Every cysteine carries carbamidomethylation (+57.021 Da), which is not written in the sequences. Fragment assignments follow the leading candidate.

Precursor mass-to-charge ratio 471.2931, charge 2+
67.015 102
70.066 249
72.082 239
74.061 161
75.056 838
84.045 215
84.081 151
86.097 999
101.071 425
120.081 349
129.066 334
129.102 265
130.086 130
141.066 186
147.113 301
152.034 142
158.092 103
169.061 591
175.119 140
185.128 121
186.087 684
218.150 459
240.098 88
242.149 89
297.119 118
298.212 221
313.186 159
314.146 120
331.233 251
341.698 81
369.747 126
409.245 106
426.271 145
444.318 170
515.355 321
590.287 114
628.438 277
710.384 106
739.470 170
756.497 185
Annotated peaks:
  86.097 imm. L/I
  186.087 b2
  169.061 b2-NH3
  218.150 y2
  101.071 imm. Q
  515.355 y5
  147.113 y1
  628.438 y6
  129.102 y1-H2O
  331.233 y3
  298.212 int LAL
  84.045 imm. Q-NH3
  756.497 y7
  739.470 y7-NH3
  444.318 y4
  313.186 int QLA
  84.081 imm. K-NH3
  426.271 int QLAL
  130.086 y1-NH3
  185.128 int LA
  314.146 b3
  297.119 b3-NH3
  158.092 a2
  242.149 int QL
Peptide: GQQLALIAK
Confidence: secure, 99%
Modified residues: none
Molecular formula: C42H76N12O12
Error: +1.1 ppm
Intensity explained: 66%
Cleavages seen: 7 of 8
Protein's organism: Caulobacter vibrioides

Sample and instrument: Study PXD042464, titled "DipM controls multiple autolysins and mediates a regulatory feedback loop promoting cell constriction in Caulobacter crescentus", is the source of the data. The specimen is from Caulobacter vibrioides. Protease used: trypsin. Measured on Q Exactive Plus (HCD).